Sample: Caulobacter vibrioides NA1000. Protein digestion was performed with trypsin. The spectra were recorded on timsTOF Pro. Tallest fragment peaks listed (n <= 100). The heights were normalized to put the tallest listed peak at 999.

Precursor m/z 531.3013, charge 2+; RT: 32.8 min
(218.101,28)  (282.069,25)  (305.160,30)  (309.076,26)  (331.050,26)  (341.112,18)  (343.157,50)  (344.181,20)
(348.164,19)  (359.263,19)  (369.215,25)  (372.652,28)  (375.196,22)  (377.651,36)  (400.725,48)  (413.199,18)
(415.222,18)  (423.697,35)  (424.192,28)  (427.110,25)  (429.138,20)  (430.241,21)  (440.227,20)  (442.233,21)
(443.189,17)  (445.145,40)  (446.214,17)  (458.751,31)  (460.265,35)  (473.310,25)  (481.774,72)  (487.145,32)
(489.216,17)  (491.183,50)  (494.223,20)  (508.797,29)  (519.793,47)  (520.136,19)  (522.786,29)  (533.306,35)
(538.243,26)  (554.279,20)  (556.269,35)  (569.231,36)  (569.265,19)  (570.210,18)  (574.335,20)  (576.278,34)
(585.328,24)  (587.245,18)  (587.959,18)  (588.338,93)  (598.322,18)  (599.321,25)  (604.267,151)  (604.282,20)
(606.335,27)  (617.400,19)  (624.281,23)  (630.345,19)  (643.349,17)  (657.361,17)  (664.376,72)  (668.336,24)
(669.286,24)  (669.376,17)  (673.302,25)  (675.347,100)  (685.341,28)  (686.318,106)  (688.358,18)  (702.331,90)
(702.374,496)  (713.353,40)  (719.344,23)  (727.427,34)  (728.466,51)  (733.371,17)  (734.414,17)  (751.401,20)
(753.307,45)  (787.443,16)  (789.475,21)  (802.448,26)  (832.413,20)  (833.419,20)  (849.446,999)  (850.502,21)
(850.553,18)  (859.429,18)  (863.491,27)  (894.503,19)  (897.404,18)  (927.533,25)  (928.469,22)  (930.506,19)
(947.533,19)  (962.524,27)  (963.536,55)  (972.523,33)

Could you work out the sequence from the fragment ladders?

The precursor ion at m/z 531.3013 carries charge 2+, so its neutral mass is 1060.588 Da.

Beginning at water plus a proton (19.018), read the y ions from the C-terminus:
y ion 359.263: +340.245 = a gap, left open
y ion 473.310: +114.047 = N
y ion 588.338: +115.028 = D
y ion 702.374: +114.036 = N
y ion 849.446: +147.072 = F
y ion 962.524: +113.078 = L/I
From the last y ion up to MH+: 99.07 = V

Sequence with mass gaps: VLFNDN<340.245>. Any L could be I.

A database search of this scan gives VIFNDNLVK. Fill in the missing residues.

LVK accounts for the 340.245 gap (calc. 340.247).
The whole peptide comes to 1060.592 Da, against 1060.588 measured.

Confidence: very high, 99%
Fragment assignments: y3 (359.263), internal DNLV (442.233), y4 (473.310), y8++ (481.774), precursor-NH3++ (522.786), y5 (588.338), b6-H2O (685.341), b6-NH3 (686.318), y6 (702.374), y7-NH3 (832.413), y7-NH3 13C (833.419), y7 (849.446), y8 (962.524)